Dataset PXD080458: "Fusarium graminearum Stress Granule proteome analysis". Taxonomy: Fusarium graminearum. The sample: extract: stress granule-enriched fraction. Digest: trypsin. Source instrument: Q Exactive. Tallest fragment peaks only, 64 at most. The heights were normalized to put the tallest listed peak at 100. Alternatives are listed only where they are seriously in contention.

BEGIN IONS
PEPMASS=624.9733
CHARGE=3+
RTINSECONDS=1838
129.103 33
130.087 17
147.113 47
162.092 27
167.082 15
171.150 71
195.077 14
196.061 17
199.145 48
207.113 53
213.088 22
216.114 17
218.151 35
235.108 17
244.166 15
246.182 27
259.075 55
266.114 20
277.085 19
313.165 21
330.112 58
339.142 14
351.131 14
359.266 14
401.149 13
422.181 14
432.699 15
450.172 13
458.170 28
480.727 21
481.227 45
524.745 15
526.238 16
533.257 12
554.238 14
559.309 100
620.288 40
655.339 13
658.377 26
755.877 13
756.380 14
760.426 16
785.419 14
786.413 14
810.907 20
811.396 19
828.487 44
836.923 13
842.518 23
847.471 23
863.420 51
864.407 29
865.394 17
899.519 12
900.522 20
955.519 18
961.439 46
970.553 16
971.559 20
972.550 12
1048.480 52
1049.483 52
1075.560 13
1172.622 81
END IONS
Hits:
  FSQSNHPDLSSNAELVK (confident)
Mods: none
Elemental formula: C80H125N23O29
Calculated mass: 1871.9014 Da
Precursor error: -1.8 ppm
Intensity explained: 27%
Backbone bonds with an ion: 10 of 16
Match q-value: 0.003
Organism: Gibberella zeae
Precursor neutral mass: 1871.898 Da
Order not shown by the fragments: S4-N5, D8-S10, S11-E14
Peak labels: 1172.62 y11; 207.11 a2; 863.42 y16^2; 147.11 y1; 129.10 y1-H2O; 246.18 y2; 810.91 y15-H2O^2; 811.40 y15-NH3^2; 235.11 b2; 130.09 y1-NH3; 760.43 y7; 359.27 y3; 339.14 internal-SNH; 756.38 y14^2 isotope; 655.34 y12^2; 755.88 y14^2; 1075.56 y10